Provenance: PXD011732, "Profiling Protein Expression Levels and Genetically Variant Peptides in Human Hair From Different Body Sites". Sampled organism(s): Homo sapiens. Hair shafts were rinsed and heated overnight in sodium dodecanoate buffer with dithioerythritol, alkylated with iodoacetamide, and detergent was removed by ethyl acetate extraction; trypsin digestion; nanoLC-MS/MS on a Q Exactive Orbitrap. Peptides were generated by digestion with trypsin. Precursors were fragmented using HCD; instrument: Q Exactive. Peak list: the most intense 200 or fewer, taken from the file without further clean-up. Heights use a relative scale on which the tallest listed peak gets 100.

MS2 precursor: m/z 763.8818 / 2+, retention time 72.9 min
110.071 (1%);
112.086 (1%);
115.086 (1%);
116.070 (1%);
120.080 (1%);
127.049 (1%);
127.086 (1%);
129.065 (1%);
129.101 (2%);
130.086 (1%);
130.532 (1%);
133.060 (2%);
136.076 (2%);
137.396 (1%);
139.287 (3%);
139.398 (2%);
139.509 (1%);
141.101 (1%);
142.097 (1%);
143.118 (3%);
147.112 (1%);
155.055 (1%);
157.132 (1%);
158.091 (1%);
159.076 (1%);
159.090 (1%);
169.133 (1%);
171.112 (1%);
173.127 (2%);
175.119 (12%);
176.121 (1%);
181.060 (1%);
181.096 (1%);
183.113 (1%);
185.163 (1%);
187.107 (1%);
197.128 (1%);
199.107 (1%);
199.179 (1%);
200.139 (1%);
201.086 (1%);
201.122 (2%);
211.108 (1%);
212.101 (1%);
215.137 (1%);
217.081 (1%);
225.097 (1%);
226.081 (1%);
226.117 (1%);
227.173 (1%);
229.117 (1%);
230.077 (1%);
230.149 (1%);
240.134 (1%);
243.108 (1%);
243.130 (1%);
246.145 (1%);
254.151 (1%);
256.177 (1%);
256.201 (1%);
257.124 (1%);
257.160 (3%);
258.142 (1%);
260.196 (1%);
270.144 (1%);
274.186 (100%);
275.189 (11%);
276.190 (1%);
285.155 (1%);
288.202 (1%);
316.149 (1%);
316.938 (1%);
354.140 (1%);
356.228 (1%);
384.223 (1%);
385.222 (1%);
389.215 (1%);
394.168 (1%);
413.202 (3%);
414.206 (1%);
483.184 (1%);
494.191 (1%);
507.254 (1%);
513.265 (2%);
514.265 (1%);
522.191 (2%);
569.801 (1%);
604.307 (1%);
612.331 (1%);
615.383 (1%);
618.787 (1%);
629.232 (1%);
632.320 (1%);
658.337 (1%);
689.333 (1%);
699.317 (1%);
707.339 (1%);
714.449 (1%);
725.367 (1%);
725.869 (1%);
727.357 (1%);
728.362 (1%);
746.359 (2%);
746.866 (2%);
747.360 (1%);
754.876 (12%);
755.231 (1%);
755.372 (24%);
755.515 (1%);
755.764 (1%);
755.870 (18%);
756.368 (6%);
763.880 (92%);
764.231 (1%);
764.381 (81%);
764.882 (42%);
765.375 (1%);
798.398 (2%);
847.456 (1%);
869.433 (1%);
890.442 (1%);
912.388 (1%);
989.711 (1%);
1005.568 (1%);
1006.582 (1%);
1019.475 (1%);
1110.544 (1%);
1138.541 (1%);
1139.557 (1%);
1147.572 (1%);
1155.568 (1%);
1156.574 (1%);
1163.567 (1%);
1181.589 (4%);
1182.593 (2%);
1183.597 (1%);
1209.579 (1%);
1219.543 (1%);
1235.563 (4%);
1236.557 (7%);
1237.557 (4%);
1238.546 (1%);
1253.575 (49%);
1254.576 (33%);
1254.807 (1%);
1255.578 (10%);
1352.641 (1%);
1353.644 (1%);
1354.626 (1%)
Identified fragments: 175.119: y1, 274.186: y2, 389.215: y3, 615.383: y5, 714.449: y6, 1005.568: y8, 243.108: b2, 522.191: b4, 912.388: b7, 1138.541: b9, 1253.575: b10, 1352.641: b11, 158.091: y1-NH3, 256.177: y2-H2O, 257.160: y2-NH3, 569.801: y9-H2O^2+, 225.097: b2-H2O, 226.081: b2-NH3, 354.140: b3-NH3, 1235.563: b10-H2O, 1236.557: b10-NH3, 754.876: precursor-H2O^2+, 755.372: precursor-NH3^2+, 763.880: precursor^2+, 199.179: internal LL-CO, 201.122: internal LD-CO, 227.173: internal LL, 229.117: internal LD, 112.086: immonium R-NH3, 136.076: immonium Y, 176.121: y1 isotope, 275.189: y2 isotope, 276.190: y2 2nd isotope, 755.870: precursor-NH3^2+ isotope, 756.368: precursor-NH3^2+ 2nd isotope, 764.381: precursor^2+ isotope, 764.882: precursor^2+ 2nd isotope, 1237.557: b10-NH3 isotope, 1254.576: b10 isotope, 1255.578: b10 2nd isotope, 1353.644: b11 isotope
Proposed sequence: QNQEYQVLLDVR + a sodium ion in place of a proton (+21.982 Da) (site open) (30%); or something unlisted (70%)
Precursor neutral mass: 1525.749 Da